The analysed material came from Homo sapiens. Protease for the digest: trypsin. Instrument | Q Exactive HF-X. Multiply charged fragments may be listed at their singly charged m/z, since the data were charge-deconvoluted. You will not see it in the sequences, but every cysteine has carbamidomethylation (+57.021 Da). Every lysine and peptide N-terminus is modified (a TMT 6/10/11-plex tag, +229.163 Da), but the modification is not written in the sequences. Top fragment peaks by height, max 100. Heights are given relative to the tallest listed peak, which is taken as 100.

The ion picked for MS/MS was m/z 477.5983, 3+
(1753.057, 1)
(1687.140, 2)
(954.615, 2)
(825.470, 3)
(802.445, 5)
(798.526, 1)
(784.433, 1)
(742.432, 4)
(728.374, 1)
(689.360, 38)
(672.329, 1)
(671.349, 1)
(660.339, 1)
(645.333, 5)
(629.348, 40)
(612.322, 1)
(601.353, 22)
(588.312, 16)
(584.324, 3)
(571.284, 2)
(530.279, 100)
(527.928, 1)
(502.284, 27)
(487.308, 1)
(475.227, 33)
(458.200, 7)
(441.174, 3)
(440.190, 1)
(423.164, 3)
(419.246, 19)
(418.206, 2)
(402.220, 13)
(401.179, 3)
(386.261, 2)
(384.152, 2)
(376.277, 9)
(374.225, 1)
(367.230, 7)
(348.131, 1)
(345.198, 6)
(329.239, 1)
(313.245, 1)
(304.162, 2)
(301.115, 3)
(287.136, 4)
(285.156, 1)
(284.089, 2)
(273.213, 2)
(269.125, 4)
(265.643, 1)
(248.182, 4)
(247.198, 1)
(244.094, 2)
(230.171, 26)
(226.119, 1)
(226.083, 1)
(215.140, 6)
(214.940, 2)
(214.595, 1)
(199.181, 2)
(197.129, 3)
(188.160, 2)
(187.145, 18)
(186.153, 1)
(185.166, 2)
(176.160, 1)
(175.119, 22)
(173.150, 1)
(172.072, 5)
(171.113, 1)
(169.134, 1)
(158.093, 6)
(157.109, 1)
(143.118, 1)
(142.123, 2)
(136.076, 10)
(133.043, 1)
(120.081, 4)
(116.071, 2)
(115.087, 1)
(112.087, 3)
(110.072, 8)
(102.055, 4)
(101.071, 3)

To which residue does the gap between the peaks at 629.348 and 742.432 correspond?
The gap equals 113.084 and corresponds to leucine or isoleucine (L/I), which has a residue mass of 113.084.

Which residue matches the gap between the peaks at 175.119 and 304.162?
That is a gap of 129.043, so it matches glutamate (E) (residue mass 129.043).

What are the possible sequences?
DGQVITIGNER [99%]

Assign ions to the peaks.
530.28,b3
629.35,b4
689.36,y6
475.23,y4
502.28,a3
230.17,tag ion
175.12,y1
601.35,a4
187.15,int IT-CO
588.31,y5
402.22,b2
458.20,y4-NH3
215.14,int IT
345.20,b1
158.09,y1-NH3
802.45,y7
172.07,int GN
742.43,b5
287.14,y2-NH3
102.06,immonium E
401.18,y3-NH3
112.09,immonium R-NH3
301.12,int GNE
825.47,b6-H2O
197.13,int IT-H2O
101.07,immonium Q
304.16,y2
418.21,y3
244.09,int NE
571.28,y5-NH3
672.33,y6-NH3
285.16,int GQV
374.23,a2
226.08,int NE-H2O
612.32,b4-NH3
157.11,y1-H2O
784.43,y7-H2O
171.11,int IG
671.35,y6-H2O
143.12,int IG-CO